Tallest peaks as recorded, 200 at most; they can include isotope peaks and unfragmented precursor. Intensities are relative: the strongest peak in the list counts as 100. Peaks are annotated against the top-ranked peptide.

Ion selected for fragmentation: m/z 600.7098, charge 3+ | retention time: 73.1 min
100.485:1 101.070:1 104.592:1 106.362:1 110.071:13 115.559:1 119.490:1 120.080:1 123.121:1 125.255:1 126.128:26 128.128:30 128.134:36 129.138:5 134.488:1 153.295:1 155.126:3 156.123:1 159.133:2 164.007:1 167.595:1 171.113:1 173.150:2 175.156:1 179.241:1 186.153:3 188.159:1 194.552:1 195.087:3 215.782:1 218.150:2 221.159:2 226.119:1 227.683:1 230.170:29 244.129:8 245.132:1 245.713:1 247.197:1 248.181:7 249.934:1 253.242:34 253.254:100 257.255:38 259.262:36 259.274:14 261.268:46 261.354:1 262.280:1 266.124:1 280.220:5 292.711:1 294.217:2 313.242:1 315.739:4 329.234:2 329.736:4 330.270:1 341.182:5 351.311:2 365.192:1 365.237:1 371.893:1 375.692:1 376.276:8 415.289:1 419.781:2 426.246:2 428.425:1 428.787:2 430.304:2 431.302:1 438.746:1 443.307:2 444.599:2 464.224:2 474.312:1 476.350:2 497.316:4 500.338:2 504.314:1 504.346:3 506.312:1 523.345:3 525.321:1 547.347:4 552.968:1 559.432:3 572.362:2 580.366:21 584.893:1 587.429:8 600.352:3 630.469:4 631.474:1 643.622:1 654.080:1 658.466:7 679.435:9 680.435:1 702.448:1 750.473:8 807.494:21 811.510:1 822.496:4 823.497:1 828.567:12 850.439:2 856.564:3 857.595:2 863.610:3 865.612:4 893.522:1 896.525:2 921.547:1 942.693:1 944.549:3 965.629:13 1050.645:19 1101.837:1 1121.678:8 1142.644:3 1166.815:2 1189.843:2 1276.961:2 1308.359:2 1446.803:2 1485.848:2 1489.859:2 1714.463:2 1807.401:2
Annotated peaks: reporter = 128.134, reporter = 128.128, cleaved tag = 230.170, reporter = 126.128, y3 = 580.366, y6 = 807.494, b6 = 1050.645, H immonium = 110.071, a4 = 828.567, y4 = 679.435, y5 = 750.473, y1 = 376.276, b1 = 587.429, b7 = 1121.678, b2 = 658.466, reporter = 129.138, a2 = 630.469, b2^2+ = 329.736, b5^2+ = 497.316, y7 = 944.549, a1 = 559.432, y2 = 523.345, b4 = 856.564, y9 = 1142.644, b1^2+ = 294.217, int. PTHGA = 464.224, b4^2+ = 428.787, b4-18^2+ = 419.781, F immonium = 120.080, int. HGA = 266.124, int. HGAV = 365.192, a2 isotope = 631.474, y4 isotope = 680.435
Best hit: [TMT6plex]-K[TMT6plex]APTHGAVGFK[TMT6plex]
Assignment confidence: almost certain
Chemical formula: C75[13C]12H141N18[15N]3O19 | Mass error: +2.7 ppm | Share of listed intensity explained: 40% | Bonds covered: 9 of 10 | From protein: 26S proteasome regulatory subunit RPN3 (MGAL_10B088474, A0A8B6GHX0) | Protein positions: 321-331 | Taxon: Mytilus galloprovincialis | Neutral mass: 1799.108 Da | Order not fixed by the main ion series: P3-T4

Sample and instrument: Species: Mytilus galloprovincialis. Sample conditions: material: oocytes; multiplexed conditions: seawater control, DMSO 1.5 M, ethylene glycol 1.5 M, each cryoprotectant with flash freezing or monitored slow freezing; fraction: 8. Protease for the digest: trypsin. Measurements were performed with LTQ Orbitrap Elite as the instrument.